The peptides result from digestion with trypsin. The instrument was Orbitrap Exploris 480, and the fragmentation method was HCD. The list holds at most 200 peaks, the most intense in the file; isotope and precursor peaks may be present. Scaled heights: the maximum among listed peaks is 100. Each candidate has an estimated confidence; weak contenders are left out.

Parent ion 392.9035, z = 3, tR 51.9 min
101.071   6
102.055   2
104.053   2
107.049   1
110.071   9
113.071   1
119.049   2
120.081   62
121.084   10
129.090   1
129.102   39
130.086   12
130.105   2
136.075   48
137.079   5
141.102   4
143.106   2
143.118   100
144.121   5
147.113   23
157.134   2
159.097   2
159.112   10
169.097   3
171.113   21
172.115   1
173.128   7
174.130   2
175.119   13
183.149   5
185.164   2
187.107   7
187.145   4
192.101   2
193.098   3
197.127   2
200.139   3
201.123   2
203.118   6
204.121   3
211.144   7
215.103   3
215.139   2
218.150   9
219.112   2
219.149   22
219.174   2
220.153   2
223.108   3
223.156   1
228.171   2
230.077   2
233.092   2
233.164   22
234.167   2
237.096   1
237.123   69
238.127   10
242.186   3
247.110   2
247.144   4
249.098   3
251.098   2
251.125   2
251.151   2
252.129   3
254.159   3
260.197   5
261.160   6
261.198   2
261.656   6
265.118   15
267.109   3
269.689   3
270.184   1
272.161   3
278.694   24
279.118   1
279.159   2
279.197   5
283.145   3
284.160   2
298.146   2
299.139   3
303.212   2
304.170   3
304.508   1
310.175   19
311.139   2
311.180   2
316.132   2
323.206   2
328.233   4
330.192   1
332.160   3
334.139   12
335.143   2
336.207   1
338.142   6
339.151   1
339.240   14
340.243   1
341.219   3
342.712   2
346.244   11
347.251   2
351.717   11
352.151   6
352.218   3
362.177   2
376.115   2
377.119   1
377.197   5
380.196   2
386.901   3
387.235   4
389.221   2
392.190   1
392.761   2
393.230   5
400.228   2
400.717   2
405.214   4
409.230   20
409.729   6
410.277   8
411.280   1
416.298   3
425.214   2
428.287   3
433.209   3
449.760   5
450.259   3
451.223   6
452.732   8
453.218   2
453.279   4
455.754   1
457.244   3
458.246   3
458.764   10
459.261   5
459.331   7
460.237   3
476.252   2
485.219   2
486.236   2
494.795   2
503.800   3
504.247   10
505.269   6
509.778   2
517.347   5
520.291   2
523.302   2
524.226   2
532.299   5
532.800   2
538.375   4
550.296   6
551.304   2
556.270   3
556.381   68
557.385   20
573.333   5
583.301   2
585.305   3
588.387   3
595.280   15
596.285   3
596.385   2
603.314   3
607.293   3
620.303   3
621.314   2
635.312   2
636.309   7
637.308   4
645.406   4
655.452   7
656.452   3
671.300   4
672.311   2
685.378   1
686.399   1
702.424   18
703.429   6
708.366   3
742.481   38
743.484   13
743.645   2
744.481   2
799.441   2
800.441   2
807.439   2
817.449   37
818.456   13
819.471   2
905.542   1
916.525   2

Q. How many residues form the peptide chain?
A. It has 11 residues.

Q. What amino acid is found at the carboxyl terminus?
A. It is lysine (K).

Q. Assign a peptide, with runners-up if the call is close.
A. GLTYSVPLKAK
Conf.: confident, 99%

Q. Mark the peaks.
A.
y1-H2O 129.102
y1-NH3 130.086
y1-H2O isotope 130.105
immonium Y 136.075
immonium Y isotope 137.079
a2 143.118
a2 isotope 144.121
y1 147.113
b2 171.113
b2 isotope 172.115
y2-H2O 200.139
y2-NH3 201.123
y2 218.150
y5-NH3++ 270.184
b3 272.161
y5++ 278.694
y5++ isotope 279.197
internal-SVP 284.160
y6++ 328.233
internal-TYS-H2O 334.139
internal-TYS-H2O isotope 335.143
internal-PLK 339.240
internal-PLK isotope 340.243
y3 346.244
internal-TYS 352.151
parent-H2O+++ 386.901
parent-H2O+++ isotope 387.235
internal-PLKA 410.277
internal-PLKA isotope 411.280
y8++ 453.279
y4 459.331
y9-H2O++ 494.795
y9++ 503.800
b5-H2O 504.247
y5 556.381
y5 isotope 557.385
b6-H2O 603.314
y6 655.452
y6 isotope 656.452
y7 742.481
y7 isotope 743.484
y7 2nd isotope 744.481
y8 905.542
Likely interfering peptide: IFVDGGATLKR, charge 3, m/z 392.90; its peaks: y1 175.119, b2 261.160, y2 303.212, y3 416.298, y4 517.347, y5 588.387, y6 645.406, y7 702.424, y8 817.449, y9 916.525